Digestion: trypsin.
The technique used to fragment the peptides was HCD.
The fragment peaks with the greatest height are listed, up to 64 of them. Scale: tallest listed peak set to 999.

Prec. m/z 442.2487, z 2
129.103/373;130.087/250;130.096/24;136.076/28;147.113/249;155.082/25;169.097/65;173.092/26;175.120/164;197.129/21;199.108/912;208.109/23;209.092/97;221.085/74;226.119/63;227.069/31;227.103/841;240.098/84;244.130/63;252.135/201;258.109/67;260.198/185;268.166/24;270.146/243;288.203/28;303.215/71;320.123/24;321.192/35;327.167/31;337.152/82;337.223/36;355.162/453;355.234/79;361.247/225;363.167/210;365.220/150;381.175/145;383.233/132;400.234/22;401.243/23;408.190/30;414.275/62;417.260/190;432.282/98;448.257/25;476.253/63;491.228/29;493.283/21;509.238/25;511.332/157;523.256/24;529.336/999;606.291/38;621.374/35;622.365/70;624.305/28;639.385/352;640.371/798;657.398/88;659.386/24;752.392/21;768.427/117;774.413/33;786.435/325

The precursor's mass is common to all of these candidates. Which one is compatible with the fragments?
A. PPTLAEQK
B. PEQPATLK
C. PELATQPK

Final answer: B, PEQPATLK.

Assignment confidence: confident, 99%
Interpreted peaks:
m/z 529.336: y5
m/z 199.108: a2
m/z 227.103: b2
m/z 640.371: y6-NH3
m/z 355.162: b3
m/z 129.103: y1-H2O
m/z 639.385: y6-H2O
m/z 786.435: y7
m/z 130.087: y1-NH3
m/z 147.113: y1
m/z 270.146: int(PAT)
m/z 361.247: y3
m/z 252.135: int(PAT-H2O)
m/z 260.198: y2
m/z 383.233: int(PATL)
m/z 768.427: y7-H2O
m/z 432.282: y4
m/z 209.092: b2-H2O
m/z 657.398: y6
m/z 240.098: int(EQ-H2O)
m/z 337.152: b3-H2O
m/z 258.109: int(EQ)
m/z 169.097: int(PA)
m/z 226.119: int(QP)
m/z 414.275: y4-H2O
m/z 606.291: b6-H2O
m/z 327.167: a3
m/z 624.305: b6
m/z 173.092: int(AT)
m/z 155.082: int(AT-H2O)
m/z 523.256: b5